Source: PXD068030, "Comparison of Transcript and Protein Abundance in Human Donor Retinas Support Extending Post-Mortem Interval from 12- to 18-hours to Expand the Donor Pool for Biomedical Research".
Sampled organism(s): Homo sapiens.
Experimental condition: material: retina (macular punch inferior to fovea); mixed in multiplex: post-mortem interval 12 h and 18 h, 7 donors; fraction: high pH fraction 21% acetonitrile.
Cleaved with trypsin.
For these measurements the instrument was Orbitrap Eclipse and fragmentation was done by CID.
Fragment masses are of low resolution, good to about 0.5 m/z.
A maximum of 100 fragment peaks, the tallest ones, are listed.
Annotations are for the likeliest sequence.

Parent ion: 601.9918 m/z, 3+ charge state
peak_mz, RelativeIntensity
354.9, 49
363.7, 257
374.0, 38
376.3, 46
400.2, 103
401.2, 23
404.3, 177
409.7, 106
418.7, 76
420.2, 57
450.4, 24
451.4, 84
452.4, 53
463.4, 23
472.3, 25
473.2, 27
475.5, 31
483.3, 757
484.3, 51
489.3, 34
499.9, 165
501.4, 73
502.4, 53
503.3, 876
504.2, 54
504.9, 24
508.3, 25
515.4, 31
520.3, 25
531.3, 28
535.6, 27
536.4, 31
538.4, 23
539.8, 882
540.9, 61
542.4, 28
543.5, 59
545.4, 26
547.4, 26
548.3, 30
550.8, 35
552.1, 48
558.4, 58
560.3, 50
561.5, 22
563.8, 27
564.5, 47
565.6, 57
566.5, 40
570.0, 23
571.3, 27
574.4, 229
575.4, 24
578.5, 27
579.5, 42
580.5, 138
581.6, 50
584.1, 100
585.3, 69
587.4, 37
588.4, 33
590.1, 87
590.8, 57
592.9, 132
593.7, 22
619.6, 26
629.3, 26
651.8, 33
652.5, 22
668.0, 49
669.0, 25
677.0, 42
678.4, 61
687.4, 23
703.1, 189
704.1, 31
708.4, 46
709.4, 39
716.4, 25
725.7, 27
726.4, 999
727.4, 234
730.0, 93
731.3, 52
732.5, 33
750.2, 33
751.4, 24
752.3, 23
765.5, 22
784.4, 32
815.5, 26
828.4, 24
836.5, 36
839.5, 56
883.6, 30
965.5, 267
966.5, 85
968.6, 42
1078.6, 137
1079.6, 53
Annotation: {"y3": 400.2, "y5": 629.3, "y6": 726.4, "y6++": 363.7, "y7": 839.5, "y8": 968.6, "b3": 678.4, "b4": 765.5, "b5": 836.5, "b6": 965.5, "b6++": 483.3, "b7": 1078.6, "b7++": 539.8, "b10++": 703.1, "y3 isotope": 401.2, "y6 isotope": 727.4, "b6 isotope": 966.5, "b7 isotope": 1079.6}
Sequence: (tmtpro)-MEISAELPQTPQR
Assignment confidence: 99%
Modified residues: a TMTpro tag on the N-terminus
Elemental formula: C71[13C]7H131N19[15N]2O25S
Share of listed intensity explained: 47%
Cleavages seen: 7 of 12
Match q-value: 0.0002
Protein: E3 ubiquitin-protein ligase UBR1 (UBR1, Q8IWV7)
Protein's organism: Homo sapiens
Observed mass: 1802.954 Da
Order not fixed by the main ion series: M1-I3, Q9-T10, P11-R13